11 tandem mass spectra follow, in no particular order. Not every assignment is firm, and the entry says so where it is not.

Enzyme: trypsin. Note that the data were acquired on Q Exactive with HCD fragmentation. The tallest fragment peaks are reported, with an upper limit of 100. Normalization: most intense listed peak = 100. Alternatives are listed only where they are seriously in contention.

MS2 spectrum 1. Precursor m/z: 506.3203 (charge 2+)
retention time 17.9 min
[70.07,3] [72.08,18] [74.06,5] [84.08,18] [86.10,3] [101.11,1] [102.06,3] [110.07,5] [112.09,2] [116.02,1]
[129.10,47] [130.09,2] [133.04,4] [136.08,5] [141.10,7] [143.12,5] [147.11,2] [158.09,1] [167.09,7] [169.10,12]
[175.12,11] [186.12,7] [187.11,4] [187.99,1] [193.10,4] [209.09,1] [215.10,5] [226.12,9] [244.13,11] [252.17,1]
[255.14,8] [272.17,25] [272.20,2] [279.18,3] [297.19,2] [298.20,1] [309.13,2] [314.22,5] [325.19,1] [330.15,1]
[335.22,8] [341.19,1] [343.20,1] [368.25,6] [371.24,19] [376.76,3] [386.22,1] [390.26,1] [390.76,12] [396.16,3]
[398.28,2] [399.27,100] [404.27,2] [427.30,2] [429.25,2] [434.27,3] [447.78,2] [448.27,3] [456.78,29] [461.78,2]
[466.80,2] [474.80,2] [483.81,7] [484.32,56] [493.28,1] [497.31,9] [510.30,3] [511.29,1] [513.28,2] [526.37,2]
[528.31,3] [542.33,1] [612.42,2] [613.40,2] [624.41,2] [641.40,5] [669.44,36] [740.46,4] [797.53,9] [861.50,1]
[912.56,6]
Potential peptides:
1. VDKK[Carbamidomethyl]IVPR (leaning)
Annotation:
70.07,immonium P
72.08,immonium V
84.08,immonium K-NH3
86.10,immonium L/I
101.11,immonium K
112.09,immonium R-NH3
158.09,y1-NH3
175.12,y1
187.11,a2
215.10,b2
244.13,int. DK
255.14,y2-NH3
272.17,y2
314.22,int. KK[Carbamidomethyl]
325.19,b3-H2O
335.22,y5++
343.20,b3
371.24,y3
390.76,y6-NH3++
398.28,int. K[Carbamidomethyl]IV
399.27,y6++
427.30,int. KK[Carbamidomethyl]I
429.25,int. DKK[Carbamidomethyl]
447.78,y7-H2O++
448.27,y7-NH3++
456.78,y7++
484.32,y4
497.31,precursor-H2O++
510.30,b4-H2O
526.37,int. KK[Carbamidomethyl]IV
528.31,b4
542.33,int. DKK[Carbamidomethyl]I
613.40,a5
641.40,b5
669.44,y5
740.46,b6
797.53,y6
912.56,y7

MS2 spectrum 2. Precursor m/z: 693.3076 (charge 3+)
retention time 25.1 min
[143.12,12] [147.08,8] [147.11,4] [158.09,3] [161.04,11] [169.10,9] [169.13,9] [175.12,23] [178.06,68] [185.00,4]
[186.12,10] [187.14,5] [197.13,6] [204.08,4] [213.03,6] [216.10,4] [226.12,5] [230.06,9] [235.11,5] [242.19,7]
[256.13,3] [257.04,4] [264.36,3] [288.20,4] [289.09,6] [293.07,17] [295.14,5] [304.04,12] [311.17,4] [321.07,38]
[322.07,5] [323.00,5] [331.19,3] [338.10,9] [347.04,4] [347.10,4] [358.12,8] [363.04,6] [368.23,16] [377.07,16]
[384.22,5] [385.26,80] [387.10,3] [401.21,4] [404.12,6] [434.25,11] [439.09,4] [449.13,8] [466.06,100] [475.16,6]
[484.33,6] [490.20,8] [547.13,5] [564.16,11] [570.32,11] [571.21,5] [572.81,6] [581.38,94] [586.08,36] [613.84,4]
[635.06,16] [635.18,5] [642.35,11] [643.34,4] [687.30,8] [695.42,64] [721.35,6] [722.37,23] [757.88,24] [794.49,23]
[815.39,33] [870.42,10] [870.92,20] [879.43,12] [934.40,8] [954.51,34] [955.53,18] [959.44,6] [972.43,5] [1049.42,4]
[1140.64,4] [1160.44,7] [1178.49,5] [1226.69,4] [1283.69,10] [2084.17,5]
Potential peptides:
1. C[Carbamidomethyl]C[Carbamidomethyl]QDAC[Carbamidomethyl]GSK[Carbamidomethyl]C[Carbamidomethyl]VNPVPIR (fairly confident)
Elemental formula: C81H136N28O28S4; Share of listed intensity explained: 56%
Annotation:
158.09,y1-NH3
169.13,int. PV-CO
175.12,y1
197.13,int. PV
288.20,y2
289.09,int. C[Carbamidomethyl]Q
293.07,a2
311.17,int. VNP
321.07,b2
347.10,int. DAC[Carbamidomethyl]
368.23,y3-NH3
385.26,y3
404.12,int. C[Carbamidomethyl]QD
449.13,b3
475.16,int. C[Carbamidomethyl]QDA
484.33,y4
490.20,int. C[Carbamidomethyl]GSK[Carbamidomethyl]
547.13,b4-NH3
564.16,b4
570.32,y9++
581.38,y5
613.84,y10++
635.18,b5
642.35,y11++
687.30,precursor-H2O+++
695.42,y6
722.37,y12++
757.88,y13++
794.49,y7
815.39,y14++
870.42,y15-H2O++
870.92,y15-NH3++
879.43,y15++
954.51,y8
959.44,y16++
1283.69,y11

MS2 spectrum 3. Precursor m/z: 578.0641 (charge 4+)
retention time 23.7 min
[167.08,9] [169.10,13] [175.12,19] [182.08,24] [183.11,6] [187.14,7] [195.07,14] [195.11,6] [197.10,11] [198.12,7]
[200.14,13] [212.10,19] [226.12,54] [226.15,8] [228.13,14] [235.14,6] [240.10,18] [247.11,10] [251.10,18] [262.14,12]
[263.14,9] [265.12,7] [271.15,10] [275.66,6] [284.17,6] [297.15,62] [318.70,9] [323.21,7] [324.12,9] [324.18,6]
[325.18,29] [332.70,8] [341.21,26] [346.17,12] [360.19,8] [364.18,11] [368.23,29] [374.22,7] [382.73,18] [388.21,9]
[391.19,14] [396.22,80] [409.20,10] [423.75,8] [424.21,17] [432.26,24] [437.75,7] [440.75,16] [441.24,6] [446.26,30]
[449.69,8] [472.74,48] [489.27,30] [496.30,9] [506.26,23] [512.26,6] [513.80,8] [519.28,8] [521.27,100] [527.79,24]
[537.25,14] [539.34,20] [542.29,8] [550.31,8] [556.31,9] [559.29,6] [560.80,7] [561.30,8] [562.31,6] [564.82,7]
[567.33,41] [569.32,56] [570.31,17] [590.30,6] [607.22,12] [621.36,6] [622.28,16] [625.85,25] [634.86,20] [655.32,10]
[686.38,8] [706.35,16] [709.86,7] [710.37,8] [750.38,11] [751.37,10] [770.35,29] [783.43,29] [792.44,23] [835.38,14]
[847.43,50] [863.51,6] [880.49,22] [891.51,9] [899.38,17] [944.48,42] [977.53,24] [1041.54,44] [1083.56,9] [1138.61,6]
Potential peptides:
1. [Carbamidomethyl]-GRPKAPQVYTIPPPKEQM[Oxidation]AK (tentative)
2. GRPK[Carbamidomethyl]APQVYTIPPPKEQM[Oxidation]AK (doubtful)
Annotation (top candidate):
200.14,y2-H2O
271.15,b2
275.66,b5-NH3++
284.17,b5++
297.15,int. APQ
323.21,int. PPK
324.18,b6-NH3++
325.18,int. PQV
332.70,b6++
346.17,int. VYT-H2O
364.18,int. VYT
388.21,b7-NH3++
391.19,int. QVY
396.22,int. APQV
424.21,y7++
437.75,b8-NH3++
440.75,y8-CH4SO++
446.26,b8++
472.74,y8++
489.27,y9-CH4SO++
496.30,b4
512.26,y9-H2O++
519.28,b9-NH3++
521.27,y9++
527.79,b9++
539.34,a5
550.31,b5-NH3
567.33,b5
622.28,y5
625.85,b11-H2O++
634.86,b11++
686.38,y6-CH4SO
709.86,y12++
710.37,y12++ M+1
750.38,y6
783.43,y7-CH4SO
792.44,b7
847.43,y7
880.49,y8-CH4SO
891.51,b8
944.48,y8
977.53,y9-CH4SO
1041.54,y9

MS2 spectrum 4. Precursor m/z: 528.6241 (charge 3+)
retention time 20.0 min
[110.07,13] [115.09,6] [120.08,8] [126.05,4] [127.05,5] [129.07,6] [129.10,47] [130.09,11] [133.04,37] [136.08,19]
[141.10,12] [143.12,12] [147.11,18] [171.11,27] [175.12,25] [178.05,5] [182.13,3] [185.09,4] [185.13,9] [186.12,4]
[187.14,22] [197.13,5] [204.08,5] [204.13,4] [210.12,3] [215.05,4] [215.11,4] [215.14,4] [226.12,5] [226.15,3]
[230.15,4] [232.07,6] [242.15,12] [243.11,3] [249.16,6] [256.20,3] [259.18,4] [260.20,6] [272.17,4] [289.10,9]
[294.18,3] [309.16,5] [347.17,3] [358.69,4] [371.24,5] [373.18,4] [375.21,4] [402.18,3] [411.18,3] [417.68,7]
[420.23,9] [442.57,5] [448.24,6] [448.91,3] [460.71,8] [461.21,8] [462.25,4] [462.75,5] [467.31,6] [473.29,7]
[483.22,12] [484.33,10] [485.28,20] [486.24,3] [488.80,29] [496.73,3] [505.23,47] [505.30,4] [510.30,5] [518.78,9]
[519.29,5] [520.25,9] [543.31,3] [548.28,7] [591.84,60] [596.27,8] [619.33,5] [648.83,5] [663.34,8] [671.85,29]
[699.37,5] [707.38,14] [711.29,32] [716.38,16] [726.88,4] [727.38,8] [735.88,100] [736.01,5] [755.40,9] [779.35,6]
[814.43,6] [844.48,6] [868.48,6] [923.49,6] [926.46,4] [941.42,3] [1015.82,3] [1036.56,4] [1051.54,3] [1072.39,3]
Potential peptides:
1. IGAC[Carbamidomethyl]PAK[Acetyl]KPAQC[Carbamidomethyl]LK (leaning)
2. IGAC[Carbamidomethyl]PAKK[Acetyl]PAQC[Carbamidomethyl]LK (doubtful)
Annotation (top candidate):
129.10,y1-H2O
130.09,y1-NH3
133.04,immonium C(cam)
143.12,a2
147.11,y1
171.11,b2
242.15,b3
260.20,y2
289.10,int. GAC[Carbamidomethyl]
358.69,y6++
402.18,b4
420.23,y3
448.24,y11+++
518.78,b10++
543.31,y9++
548.28,y4
591.84,y10++
619.33,y5
663.34,y11-NH3++
671.85,y11++
707.38,y12++
716.38,y6
727.38,y13-NH3++
735.88,y13++
844.48,y7
868.48,b8
1036.56,b10

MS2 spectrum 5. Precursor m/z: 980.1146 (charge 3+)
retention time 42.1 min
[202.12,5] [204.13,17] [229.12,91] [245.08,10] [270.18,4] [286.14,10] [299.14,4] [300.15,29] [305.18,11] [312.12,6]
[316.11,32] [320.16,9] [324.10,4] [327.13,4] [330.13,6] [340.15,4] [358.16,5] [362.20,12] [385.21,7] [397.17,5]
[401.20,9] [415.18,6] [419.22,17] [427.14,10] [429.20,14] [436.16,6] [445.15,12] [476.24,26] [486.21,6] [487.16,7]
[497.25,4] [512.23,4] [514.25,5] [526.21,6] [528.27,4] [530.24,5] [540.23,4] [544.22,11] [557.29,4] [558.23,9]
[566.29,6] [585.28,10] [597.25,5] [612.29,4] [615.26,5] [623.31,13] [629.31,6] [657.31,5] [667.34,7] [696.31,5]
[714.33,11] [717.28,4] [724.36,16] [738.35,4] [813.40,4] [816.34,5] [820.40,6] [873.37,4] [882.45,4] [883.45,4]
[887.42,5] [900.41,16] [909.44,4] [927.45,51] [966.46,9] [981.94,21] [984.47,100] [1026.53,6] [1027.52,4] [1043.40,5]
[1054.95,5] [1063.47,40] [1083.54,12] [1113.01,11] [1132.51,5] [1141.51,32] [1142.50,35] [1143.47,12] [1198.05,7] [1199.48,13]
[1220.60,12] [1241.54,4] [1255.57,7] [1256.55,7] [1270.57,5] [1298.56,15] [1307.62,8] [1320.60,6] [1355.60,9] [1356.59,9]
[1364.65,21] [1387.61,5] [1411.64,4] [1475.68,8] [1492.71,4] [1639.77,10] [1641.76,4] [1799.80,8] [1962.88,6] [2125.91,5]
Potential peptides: unknown

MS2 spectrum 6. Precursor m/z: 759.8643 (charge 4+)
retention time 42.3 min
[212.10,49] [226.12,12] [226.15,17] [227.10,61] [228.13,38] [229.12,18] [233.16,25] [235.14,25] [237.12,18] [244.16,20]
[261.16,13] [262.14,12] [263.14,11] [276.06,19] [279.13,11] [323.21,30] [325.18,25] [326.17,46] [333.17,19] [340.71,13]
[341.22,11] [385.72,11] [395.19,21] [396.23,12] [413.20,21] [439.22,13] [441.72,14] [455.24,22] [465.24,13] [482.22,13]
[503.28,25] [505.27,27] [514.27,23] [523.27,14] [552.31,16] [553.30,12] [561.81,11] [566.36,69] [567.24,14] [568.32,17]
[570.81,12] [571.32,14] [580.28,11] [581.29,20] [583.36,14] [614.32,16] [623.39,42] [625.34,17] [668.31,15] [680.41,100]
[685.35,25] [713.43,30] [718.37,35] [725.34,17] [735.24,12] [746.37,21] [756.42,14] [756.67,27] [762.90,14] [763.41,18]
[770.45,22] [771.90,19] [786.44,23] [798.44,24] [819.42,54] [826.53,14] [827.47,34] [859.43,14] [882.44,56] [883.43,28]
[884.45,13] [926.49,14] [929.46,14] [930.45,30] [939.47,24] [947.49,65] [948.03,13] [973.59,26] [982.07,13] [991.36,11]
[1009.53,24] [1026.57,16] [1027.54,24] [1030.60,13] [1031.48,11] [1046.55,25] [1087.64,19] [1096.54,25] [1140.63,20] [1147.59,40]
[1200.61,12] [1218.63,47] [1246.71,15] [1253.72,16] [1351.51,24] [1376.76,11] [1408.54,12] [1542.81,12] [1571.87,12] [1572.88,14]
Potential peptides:
1. DC[Carbamidomethyl]GC[Carbamidomethyl]K[Glutaryl]PC[Carbamidomethyl]IC[Carbamidomethyl]TVPEVSSVFIFPPKPK (tentative)
Annotation:
226.15,y2-H2O
244.16,y2
276.06,b2
566.36,y5
713.43,y6
735.24,b5
786.44,y14++
826.53,y7
827.47,y15-NH3++
973.59,y8
1246.71,y11
1571.87,y14
1572.88,y14 M+1

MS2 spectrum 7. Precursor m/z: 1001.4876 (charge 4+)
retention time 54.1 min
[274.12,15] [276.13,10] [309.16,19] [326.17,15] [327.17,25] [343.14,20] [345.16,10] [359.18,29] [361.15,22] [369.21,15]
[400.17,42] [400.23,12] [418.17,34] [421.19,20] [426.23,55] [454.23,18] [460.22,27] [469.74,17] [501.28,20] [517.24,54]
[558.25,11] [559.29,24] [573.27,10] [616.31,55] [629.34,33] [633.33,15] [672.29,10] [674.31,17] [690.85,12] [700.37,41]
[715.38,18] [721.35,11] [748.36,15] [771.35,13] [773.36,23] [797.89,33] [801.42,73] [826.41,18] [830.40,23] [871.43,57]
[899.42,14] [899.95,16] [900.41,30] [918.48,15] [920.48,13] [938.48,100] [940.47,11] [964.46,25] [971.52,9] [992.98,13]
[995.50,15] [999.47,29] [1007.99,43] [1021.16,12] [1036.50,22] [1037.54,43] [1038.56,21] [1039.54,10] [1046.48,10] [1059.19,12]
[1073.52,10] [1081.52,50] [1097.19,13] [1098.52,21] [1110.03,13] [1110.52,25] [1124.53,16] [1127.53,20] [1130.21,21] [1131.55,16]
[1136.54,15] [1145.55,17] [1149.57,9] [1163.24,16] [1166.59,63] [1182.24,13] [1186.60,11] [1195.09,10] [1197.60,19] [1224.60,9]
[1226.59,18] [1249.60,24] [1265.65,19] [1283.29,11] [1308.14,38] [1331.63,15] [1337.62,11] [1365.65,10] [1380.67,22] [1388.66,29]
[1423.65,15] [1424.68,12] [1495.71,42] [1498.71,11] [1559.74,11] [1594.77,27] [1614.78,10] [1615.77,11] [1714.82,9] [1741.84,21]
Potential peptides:
1. [Carbamidomethyl]-VTC[Carbamidomethyl]VVVDISKDDPEVQFSWFVDDVEVHTAQTQPR (leaning)
Annotation:
274.12,int. SW
276.13,int. QF
309.16,int. TQP-H2O
326.17,int. PEV
327.17,int. TQP
359.18,int. C[Carbamidomethyl]VV
400.17,b3-H2O
400.23,y3
418.17,b3
421.19,int. FSW
454.23,int. PEVQ
460.22,int. TC[Carbamidomethyl]VV
469.74,y8++
501.28,y4
517.24,b4
616.31,b5
629.34,y5
633.33,y11++
690.85,y12++
700.37,y6
715.38,b6
721.35,y18+++
748.36,y13++
797.89,y14++
801.42,y7
830.40,b7
871.43,y15++
920.48,y8-H2O
938.48,y8
964.46,y16++
999.47,y17-NH3++
1007.99,y17++
1037.54,y9
1081.52,y18++
1131.55,b19++
1136.54,y19-H2O++
1145.55,y19++
1149.57,y10-NH3
1166.59,y10
1195.09,y20++
1265.65,y11
1308.14,y22++
1365.65,y23++
1380.67,y12
1388.66,b12
1495.71,y13
1594.77,y14
1614.78,b14
1741.84,y15

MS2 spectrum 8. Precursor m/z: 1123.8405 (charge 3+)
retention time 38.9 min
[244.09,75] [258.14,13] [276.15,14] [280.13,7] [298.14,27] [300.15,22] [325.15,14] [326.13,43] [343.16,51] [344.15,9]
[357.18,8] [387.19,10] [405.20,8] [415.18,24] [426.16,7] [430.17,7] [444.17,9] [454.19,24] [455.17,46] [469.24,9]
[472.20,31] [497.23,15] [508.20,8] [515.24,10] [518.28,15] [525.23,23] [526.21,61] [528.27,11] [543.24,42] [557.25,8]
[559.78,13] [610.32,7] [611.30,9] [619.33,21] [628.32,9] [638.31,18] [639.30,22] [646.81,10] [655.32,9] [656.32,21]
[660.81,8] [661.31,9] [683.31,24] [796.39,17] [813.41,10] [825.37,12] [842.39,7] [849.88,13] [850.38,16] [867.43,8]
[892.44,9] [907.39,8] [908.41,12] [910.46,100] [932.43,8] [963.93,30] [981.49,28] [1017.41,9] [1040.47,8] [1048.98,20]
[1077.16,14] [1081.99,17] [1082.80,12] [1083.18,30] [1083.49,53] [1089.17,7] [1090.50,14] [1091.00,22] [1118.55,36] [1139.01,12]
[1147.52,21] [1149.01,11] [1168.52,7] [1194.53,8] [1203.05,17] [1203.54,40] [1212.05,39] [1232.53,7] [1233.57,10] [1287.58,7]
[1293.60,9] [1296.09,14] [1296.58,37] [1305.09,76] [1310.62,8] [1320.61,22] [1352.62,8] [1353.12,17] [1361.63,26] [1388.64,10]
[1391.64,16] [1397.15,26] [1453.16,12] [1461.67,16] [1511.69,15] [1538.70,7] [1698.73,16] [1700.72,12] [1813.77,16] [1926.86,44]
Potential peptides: none found

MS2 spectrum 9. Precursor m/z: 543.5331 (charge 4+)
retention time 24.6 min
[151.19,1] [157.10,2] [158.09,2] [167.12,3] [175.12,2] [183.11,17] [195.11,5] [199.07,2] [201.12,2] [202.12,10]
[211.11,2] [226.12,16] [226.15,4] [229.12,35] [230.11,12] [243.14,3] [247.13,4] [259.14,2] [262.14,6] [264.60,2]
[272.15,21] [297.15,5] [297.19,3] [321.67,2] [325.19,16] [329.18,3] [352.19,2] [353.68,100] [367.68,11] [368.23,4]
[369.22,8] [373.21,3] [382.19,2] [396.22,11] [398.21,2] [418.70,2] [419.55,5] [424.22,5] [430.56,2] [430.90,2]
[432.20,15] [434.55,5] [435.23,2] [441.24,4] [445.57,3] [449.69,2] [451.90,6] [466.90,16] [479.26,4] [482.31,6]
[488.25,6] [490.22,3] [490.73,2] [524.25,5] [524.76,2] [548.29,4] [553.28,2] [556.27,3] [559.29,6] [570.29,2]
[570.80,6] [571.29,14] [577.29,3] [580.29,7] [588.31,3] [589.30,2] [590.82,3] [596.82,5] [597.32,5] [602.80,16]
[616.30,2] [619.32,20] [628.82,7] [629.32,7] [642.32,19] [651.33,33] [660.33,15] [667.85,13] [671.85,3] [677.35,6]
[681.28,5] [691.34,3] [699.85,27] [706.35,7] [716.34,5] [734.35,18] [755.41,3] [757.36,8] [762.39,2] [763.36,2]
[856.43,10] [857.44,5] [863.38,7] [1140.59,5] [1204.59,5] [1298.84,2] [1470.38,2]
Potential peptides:
1. APQVYTIPPPK[Glutaryl]EQM[Oxidation]AKDK (tentative)
2. APQVYTIPPPKEQM[Oxidation]AK[Glutaryl]DK (doubtful)
Annotation (top candidate):
262.14,y2
297.15,b3
325.19,int. PQV
373.21,y3-NH3
396.22,b4
434.55,y10+++
466.90,y11+++
488.25,int. PQVY
559.29,b5
589.30,int. PQVYT
602.80,y9++
619.32,y10-CH4SO++
642.32,b6-H2O
651.33,y10++
660.33,b6
667.85,y11-CH4SO++
691.34,y11-NH3++
699.85,y11++
755.41,b7-H2O
1140.59,y9-CH4SO
1204.59,y9

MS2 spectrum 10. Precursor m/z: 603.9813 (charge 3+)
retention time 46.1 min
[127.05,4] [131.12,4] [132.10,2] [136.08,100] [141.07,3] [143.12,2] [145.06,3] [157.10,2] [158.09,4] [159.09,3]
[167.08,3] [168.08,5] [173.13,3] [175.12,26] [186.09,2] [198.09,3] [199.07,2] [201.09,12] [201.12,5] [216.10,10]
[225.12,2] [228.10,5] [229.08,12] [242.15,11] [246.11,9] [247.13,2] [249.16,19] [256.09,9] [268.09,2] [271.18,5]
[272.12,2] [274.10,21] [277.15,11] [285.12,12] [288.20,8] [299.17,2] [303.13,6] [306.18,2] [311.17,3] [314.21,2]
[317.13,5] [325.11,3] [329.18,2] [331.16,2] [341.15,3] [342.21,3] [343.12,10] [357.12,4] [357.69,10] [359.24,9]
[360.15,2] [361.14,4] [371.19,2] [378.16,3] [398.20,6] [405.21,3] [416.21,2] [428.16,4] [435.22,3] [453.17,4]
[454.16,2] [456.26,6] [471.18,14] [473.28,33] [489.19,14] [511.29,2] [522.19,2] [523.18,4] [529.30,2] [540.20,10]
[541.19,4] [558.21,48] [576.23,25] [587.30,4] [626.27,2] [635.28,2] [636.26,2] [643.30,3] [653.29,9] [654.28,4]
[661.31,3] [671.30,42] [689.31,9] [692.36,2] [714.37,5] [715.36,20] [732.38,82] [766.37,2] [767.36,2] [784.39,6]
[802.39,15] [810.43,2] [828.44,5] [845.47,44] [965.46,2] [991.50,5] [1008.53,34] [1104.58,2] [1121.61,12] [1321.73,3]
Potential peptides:
1. [Carbamidomethyl]-DTSQSILYLQMNALR (leaning)
Annotation:
136.08,immonium Y
145.06,a1
158.09,y1-NH3
173.13,int. SI-CO
175.12,y1
186.09,int. NA
198.09,int. SQ-H2O
201.12,int. SI
216.10,int. SQ
242.15,int. LQ
246.11,a2
249.16,int. LY-CO
256.09,b2-H2O
271.18,y2-NH3
274.10,b2
277.15,int. LY
285.12,int. SQS-H2O
288.20,y2
299.17,int. NAL
303.13,int. SQS
311.17,int. QSI-H2O
314.21,int. SIL
317.13,int. MNA
329.18,int. QSI
342.21,y3-NH3
343.12,b3-H2O
359.24,y3
361.14,b3
405.21,int. YLQ
416.21,int. SQSI
456.26,y4-NH3
471.18,b4-H2O
473.28,y4
489.19,b4
558.21,b5-H2O
576.23,b5
587.30,y5-NH3
661.31,a6
671.30,b6-H2O
689.31,b6
715.36,y6-NH3
732.38,y6
784.39,b7-H2O
802.39,b7
810.43,y14-H2O++
828.44,y7-NH3
845.47,y7
965.46,b8
991.50,y8-NH3
1008.53,y8
1104.58,y9-NH3
1121.61,y9
1321.73,y11

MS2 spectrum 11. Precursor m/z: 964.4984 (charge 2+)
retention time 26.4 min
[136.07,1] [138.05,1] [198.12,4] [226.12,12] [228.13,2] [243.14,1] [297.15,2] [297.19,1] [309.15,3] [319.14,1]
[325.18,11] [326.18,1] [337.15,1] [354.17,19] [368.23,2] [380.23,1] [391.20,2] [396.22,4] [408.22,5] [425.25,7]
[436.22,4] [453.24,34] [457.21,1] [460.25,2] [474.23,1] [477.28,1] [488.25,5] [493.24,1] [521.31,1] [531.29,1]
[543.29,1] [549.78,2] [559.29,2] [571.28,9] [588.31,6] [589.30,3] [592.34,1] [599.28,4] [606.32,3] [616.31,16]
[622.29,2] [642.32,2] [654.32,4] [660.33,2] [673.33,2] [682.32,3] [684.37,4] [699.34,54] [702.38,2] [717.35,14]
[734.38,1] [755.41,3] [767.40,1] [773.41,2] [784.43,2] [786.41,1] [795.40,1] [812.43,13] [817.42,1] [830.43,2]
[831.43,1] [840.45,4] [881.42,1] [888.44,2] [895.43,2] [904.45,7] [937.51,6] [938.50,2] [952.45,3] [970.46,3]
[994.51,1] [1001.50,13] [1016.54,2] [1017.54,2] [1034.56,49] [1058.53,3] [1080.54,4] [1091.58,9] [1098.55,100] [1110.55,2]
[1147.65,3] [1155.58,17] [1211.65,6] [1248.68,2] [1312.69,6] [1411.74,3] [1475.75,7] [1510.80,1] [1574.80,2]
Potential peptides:
1. APQVYTIPPPK[Glutaryl]EQM[Oxidation]AK (doubtful)
Annotation:
136.07,immonium Y
297.15,b3
368.23,a4
396.22,b4
493.24,y4
559.29,b5
622.29,y5
642.32,b6-H2O
660.33,b6
755.41,b7-H2O
773.41,b7
994.51,y8-CH4SO
1058.53,y8
1091.58,y9-CH4SO
1155.58,y9